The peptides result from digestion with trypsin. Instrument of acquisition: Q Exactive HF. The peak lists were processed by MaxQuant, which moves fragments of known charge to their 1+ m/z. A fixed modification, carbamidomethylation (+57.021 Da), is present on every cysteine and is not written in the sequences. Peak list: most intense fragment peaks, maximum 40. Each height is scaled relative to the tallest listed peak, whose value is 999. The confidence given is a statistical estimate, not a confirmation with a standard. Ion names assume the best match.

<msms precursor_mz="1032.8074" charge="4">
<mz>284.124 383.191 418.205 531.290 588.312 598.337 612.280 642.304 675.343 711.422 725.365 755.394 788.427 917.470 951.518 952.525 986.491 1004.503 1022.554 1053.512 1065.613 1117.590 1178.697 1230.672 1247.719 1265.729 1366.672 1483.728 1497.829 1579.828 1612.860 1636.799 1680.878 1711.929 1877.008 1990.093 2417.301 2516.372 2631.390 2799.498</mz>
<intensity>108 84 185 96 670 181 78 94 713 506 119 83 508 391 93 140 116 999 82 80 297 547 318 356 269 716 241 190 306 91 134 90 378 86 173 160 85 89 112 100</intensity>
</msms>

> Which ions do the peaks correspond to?
418.205,y3 +NER
531.290,y4 +L
588.312,y5 +G
675.343,y6 +S
788.427,y7 +L
917.470,y8 +E
1004.503,y9 +S
1117.590,y10 +L
1230.672,y11 +L
1497.829,y14 +PAV
1612.860,y15 +D
1711.929,y16 +V
598.337,b5
711.422,b6 +L
952.525,b9 +PSG
1065.613,b10 +I
1178.697,b11 +L
1265.729,b12 +S
1579.828,b15 +PGC
1680.878,b16 +T
1877.008,b18 +PV
1990.093,b19 +I
2417.301,b24
2516.372,b25 +V
2631.390,b26 +D
2799.498,b28 +PA
986.491,y9-18
1247.719,b12-18
284.124,DPA internal
383.191,VDPA internal
612.280,PGCTPV internal

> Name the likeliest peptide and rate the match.
YALHLLPSGILSPGCTPVIGN[Deamidated]GVVVDPAVLLSELSGLNER
Match confidence: 90%

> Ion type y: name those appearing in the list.
y3, y4, y5, y6, y7, y8, y9, y10, y11, y14, y15 and y16.

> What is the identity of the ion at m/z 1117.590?
m/z 1117.590 corresponds to y10, i.e. the last 10 residues (LSELSGLNER), charge 1+.

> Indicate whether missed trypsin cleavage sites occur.
It has none.

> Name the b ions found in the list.
b5, b6, b9, b10, b11, b12, b15, b16, b18, b19, b24, b25, b26 and b28.